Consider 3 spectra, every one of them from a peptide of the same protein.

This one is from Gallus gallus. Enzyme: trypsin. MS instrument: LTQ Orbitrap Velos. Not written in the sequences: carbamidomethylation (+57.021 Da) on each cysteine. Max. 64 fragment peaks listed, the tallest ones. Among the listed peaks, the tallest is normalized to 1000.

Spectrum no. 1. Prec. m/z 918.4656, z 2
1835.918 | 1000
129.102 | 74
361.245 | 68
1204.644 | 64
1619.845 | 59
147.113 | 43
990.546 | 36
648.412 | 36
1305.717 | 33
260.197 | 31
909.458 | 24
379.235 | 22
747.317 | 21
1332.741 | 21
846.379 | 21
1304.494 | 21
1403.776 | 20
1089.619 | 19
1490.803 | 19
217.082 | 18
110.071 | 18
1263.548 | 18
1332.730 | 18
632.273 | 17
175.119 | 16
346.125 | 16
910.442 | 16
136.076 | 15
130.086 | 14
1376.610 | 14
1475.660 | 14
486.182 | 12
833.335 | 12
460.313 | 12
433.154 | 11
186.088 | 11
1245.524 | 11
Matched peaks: 147.113 [y1], 260.197 [y2], 361.245 [y3], 460.313 [y4], 990.546 [y9], 1089.619 [y10], 1204.644 [y11], 1332.741 [y12], 1403.776 [y13], 1490.803 [y14], 1619.845 [y15], 217.082 [b2], 346.125 [b3], 433.154 [b4], 747.317 [b7], 846.379 [b8], 1263.548 [b12], 632.273 [b12 2+], 1376.610 [b13], 129.102 [y1-H2O], 130.086 [y1-NH3], 486.182 [b5-H2O], 1245.524 [b12-H2O], 909.458 [parent-H2O 2+], 1835.918 [parent]
Candidate peptides:
1. TDESAKDVNSSELVTLK (confident, 99%)

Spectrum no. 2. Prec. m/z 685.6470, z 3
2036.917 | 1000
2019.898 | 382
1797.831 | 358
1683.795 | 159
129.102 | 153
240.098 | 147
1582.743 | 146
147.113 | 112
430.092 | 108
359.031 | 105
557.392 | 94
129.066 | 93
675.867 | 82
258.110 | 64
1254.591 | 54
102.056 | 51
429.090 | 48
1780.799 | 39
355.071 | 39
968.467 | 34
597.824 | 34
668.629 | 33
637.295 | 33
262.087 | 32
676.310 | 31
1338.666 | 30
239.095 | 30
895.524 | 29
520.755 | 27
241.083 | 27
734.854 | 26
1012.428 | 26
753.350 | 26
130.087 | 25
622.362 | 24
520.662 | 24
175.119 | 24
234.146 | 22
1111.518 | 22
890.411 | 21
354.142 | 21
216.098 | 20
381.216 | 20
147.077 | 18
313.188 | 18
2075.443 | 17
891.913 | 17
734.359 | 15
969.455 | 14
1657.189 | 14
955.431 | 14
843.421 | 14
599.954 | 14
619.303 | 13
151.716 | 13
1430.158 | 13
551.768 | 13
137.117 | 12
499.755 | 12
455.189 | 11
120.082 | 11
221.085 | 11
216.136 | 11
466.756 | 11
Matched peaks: 147.113 [y1], 234.146 [y2], 381.216 [y3], 753.350 [y6], 968.467 [y8], 1338.666 [y11], 734.359 [y12 2+], 1582.743 [y13], 1683.795 [y14], 1797.831 [y15], 258.110 [b2], 129.102 [y1-H2O], 130.087 [y1-NH3], 216.136 [y2-H2O], 1780.799 [y15-NH3], 890.411 [y15-H2O 2+], 240.098 [b2-H2O], 241.083 [b2-NH3], 354.142 [b3-H2O], 455.189 [b4-H2O], 102.056 [a1], 120.082 [imm(F)], 734.854 [y12 2+ 13C]
Candidate peptides:
1. EQNTDENKQSKEENFSK (confident, 99%)

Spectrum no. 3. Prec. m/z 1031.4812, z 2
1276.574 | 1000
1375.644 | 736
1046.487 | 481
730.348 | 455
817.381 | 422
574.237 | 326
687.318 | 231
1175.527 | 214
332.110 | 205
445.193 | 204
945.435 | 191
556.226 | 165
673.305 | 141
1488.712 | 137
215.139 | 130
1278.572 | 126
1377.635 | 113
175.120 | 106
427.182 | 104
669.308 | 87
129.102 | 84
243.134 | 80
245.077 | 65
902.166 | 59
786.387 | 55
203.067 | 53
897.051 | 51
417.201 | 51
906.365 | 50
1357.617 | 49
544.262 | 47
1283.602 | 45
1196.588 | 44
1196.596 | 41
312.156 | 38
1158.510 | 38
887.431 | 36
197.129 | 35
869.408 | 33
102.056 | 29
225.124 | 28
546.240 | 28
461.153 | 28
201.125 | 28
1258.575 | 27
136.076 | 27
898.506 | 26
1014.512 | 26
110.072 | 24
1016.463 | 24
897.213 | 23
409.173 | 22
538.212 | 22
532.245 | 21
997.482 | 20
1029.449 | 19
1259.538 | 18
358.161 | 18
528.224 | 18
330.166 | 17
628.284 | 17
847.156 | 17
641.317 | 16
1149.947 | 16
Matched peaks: 175.120 [y1], 532.245 [y4], 730.348 [y6], 817.381 [y7], 945.435 [y8], 1046.487 [y9], 1175.527 [y10], 1276.574 [y11], 1375.644 [y12], 1488.712 [y13], 243.134 [b2], 330.166 [b3], 445.193 [b4], 574.237 [b5], 687.318 [b6], 786.387 [b7], 887.431 [b8], 1029.449 [y9-NH3], 1158.510 [y10-NH3], 1258.575 [y11-H2O], 1259.538 [y11-NH3], 1357.617 [y12-H2O], 225.124 [b2-H2O], 312.156 [b3-H2O], 427.182 [b4-H2O], 556.226 [b5-H2O], 669.308 [b6-H2O], 102.056 [a1], 215.139 [a2], 417.201 [a4], 546.240 [a5], 201.125 [internal IS], 203.067 [internal SD], 245.077 [internal DE], 332.110 [internal SDE], 358.161 [internal DEI]
Candidate peptides:
1. EISDEIVTETQSPTNNER (confident, 99%)

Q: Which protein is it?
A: Marker of proliferation Ki-67 (MKI67, A0A8V0XI12).